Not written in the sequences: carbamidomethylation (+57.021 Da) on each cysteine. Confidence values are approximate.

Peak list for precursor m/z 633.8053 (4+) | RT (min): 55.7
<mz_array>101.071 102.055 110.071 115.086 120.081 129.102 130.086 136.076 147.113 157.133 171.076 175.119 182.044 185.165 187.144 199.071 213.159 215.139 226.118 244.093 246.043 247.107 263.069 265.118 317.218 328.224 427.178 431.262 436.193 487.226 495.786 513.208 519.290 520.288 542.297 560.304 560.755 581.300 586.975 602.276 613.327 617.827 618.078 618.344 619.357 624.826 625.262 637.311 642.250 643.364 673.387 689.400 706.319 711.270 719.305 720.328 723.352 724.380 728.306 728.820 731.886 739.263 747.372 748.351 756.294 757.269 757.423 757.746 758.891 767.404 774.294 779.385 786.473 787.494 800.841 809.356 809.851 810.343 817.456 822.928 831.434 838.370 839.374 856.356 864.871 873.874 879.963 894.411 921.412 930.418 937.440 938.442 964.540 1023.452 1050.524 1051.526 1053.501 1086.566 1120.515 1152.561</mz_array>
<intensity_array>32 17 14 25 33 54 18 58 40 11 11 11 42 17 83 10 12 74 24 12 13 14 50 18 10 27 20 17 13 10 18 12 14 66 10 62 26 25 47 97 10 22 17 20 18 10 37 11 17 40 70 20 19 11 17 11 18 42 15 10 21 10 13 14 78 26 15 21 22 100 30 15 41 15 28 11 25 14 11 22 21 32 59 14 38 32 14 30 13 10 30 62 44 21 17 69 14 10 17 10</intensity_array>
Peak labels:
mz,ion
147.113,y1
317.218,y3
431.262,y4
560.304,y5
673.387,y6
786.473,y7
731.886,y12^2+
767.404,y13^2+
831.434,y14^2+
879.963,y15^2+
586.975,y15^3+
747.372,y19^3+
809.851,b13^2+
873.874,b14^2+
930.418,b15^2+
129.102,y1-H2O
130.086,y1-NH3
542.297,y5-H2O
758.891,y13-NH3^2+
822.928,y14-NH3^2+
513.208,b4-H2O
642.250,b5-H2O
756.294,b6-H2O
427.178,b7-H2O^2+
719.305,b12-H2O^2+
800.841,b13-H2O^2+
864.871,b14-H2O^2+
921.412,b15-H2O^2+
102.055,a1
265.118,a2
101.071,immonium Q
110.071,immonium H
136.076,immonium Y
Matches:
#1 EYTHENPQANRDYQLIENGIK | 99%
Molecular formula: C109H166N32O38
Theoretical neutral mass: 2531.2041 Da
Error: -4.7 ppm
Bonds covered: 12 of 20
Measured neutral mass: 2531.192 Da
Order not shown by the fragments: E1-Y2, T3-N6, N10-Y13, G19-I20
Looks chimeric with: TIIVDSTVTCR (2+), giving y1 175.119, b2 215.139, b3 328.224, y7 838.370, y8 937.440, y9 1050.524

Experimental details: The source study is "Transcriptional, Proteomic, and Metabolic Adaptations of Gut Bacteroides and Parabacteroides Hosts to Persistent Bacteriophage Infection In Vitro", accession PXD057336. Proteolytic enzyme: trypsin. The peptide ions were fragmented by HCD; the mass spectrometer was Orbitrap Exploris 480.